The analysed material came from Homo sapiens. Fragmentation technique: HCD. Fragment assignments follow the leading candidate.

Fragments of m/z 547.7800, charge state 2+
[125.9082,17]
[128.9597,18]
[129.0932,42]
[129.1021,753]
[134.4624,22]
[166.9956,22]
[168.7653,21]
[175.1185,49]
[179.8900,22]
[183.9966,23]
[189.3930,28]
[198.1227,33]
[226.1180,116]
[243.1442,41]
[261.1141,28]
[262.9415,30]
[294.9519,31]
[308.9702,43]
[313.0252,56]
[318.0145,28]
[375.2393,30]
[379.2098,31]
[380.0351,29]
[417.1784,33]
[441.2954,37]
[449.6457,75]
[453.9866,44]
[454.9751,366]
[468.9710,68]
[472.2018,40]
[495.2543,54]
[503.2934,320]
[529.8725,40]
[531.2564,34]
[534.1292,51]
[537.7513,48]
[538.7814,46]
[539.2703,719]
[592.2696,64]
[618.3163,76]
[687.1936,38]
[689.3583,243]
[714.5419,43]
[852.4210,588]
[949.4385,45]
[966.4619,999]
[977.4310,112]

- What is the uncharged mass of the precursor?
  Subtract 1.00728 from the m/z and multiply the result by 2: 1093.545 Da.

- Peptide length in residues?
  Residue count: 9.

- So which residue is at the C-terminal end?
  Arginine, written R.

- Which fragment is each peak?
  y1 (175.1185), b2-NH3 (226.1180), b2 (243.1442), y3 (375.2393), y4 (503.2934), parent-H2O++ (538.7814), parent-NH3++ (539.2703), b5 (592.2696), y5 (618.3163), y6 (689.3583), y7 (852.4210), y8-NH3 (949.4385), y8 (966.4619)

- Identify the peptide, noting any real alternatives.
  KNYADQISR (very strong)

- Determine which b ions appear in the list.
  b2 and b5.

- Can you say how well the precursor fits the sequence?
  -5.6 ppm, based on a calculated m/z of 547.7831.